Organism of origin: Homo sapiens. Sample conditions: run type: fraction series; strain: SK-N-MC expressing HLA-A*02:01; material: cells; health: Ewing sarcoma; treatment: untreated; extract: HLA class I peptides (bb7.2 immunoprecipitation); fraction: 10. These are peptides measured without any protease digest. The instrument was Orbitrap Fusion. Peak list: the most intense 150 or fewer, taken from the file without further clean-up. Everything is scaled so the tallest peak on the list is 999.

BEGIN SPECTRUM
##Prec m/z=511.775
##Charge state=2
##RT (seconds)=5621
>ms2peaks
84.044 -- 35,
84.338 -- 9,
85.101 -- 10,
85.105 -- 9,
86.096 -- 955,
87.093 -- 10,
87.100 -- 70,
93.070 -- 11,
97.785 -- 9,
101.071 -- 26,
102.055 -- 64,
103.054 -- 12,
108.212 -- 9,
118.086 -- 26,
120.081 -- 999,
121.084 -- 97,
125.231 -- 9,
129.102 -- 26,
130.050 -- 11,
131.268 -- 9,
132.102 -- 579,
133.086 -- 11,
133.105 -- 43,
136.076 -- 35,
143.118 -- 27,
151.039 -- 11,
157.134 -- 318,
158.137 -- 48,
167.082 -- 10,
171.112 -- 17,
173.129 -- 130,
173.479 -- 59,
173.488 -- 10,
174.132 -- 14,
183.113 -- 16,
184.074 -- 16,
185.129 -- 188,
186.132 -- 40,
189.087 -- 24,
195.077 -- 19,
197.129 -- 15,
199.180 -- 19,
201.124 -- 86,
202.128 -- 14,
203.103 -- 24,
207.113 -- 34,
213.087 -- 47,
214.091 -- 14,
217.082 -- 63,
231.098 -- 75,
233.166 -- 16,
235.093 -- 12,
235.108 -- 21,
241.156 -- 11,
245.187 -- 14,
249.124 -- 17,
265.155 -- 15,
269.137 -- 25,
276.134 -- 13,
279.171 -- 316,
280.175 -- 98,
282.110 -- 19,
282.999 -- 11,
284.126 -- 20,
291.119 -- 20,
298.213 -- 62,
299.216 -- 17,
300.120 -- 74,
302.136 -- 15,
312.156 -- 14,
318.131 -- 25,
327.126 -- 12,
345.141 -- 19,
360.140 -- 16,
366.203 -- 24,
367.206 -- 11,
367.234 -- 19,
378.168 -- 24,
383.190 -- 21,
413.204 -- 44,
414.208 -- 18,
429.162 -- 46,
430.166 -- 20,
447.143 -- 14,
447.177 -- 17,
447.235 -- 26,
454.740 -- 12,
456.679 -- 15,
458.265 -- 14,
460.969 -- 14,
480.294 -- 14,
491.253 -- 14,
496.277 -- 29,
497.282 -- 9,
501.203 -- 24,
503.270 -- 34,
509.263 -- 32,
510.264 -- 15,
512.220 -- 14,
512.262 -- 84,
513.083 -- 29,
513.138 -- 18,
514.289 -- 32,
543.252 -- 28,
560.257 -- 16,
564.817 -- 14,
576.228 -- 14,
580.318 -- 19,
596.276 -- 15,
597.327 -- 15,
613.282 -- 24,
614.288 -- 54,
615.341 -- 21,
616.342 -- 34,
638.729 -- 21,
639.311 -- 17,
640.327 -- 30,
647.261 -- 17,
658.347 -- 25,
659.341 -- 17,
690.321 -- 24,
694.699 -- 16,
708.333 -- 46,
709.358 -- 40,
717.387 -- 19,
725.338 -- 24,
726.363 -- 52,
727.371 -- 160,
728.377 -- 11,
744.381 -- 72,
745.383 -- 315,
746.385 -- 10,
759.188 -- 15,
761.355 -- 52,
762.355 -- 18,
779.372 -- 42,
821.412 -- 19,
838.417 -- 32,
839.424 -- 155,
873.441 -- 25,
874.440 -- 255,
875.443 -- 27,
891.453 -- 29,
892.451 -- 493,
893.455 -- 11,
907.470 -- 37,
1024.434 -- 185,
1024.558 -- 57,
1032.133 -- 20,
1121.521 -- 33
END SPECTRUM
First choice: AILSETEFL
Conf.: secure
Calculated mass: 1021.5332 Da; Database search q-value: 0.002; From protein: Phospholipase A-2-activating protein (PLAA, Q9Y263); Residues: 198-206; Observed mass: 1021.535 Da; Stretches of unproven order: A1-I2, S4-E5
Matched peaks:
* 132.102 = y1
* 279.171 = y2
* 509.263 = y4
* 725.338 = y6
* 838.417 = y7
* 185.129 = b2
* 298.213 = b3
* 514.289 = b5
* 615.341 = b6
* 744.381 = b7
* 891.453 = b8
* 491.253 = y4-H2O
* 367.234 = b4-H2O
* 496.277 = b5-H2O
* 597.327 = b6-H2O
* 726.363 = b7-H2O
* 873.441 = b8-H2O
* 157.134 = a2
* 173.129 = internal-LS-CO
* 183.113 = internal-LS-H2O
* 189.087 = internal-SE-CO
* 201.124 = internal-LS
* 203.103 = internal-ET-CO
* 213.087 = internal-ET-H2O
* 217.082 = internal-SE
* 231.098 = internal-ET
* 300.120 = internal-SET-H2O
* 318.131 = internal-SET
* 360.140 = internal-ETE
* 378.168 = internal-TEF
* 447.177 = internal-SETE
* 84.044 = immonium E-H2O
* 86.096 = immonium L/I
* 102.055 = immonium E
* 120.081 = immonium F
* 87.100 = immonium L/I iso1
* 121.084 = immonium F iso1
* 133.105 = y1 iso1
* 158.137 = a2 iso1
* 174.132 = internal-LS-CO iso1
* 186.132 = b2 iso1
* 202.128 = internal-LS iso1
* 214.091 = internal-ET-H2O iso1
* 280.175 = y2 iso1
* 299.216 = b3 iso1
* 497.282 = b5-H2O iso1
* 510.264 = y4 iso1